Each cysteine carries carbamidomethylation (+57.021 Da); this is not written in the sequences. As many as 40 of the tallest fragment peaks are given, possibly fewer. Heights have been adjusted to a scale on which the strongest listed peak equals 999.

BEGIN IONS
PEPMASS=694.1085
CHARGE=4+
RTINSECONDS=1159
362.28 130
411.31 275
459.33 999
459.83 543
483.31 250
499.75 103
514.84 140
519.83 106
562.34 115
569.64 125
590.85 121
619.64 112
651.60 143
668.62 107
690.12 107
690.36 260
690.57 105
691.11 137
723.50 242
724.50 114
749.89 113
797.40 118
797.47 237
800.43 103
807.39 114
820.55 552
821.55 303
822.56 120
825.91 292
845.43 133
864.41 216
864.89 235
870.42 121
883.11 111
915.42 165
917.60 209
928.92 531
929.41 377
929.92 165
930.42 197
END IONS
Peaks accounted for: {"y8²⁺": 459.33, "y7": 820.55, "b18²⁺": 928.92, "y7 isotope": 821.55, "y15²⁺": 825.91, "b9²⁺": 483.31, "y6": 723.50, "b17²⁺": 864.41, "y8": 917.60, "y6²⁺": 362.28, "b12²⁺": 590.85, "b7 or y14²⁺": 797.40, "b11²⁺": 562.34, "y6 isotope": 724.50}
Likeliest peptide: KIVRGDQPAASGDSDDDEPPPLPRLK (0.90)
Modifications: none
Molecular formula: C118H193N35O42
Calculated mass: 2772.4042 Da
Precursor mass error: +0.2 ppm
Bond coverage: 7 of 25
Termini: one end was not made by the enzyme
Residues whose order the peaks leave open: K1-A9, A10-S11, D13-D17, P21-K26

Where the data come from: The biological source of the sample is Homo sapiens. The sample: material: neural retina; clinical group: healthy (no visual impairment). Protease: chymotrypsin. The measurements were made on timsTOF Pro 2. Low-resolution MS/MS; allow 0.5 m/z on fragment masses.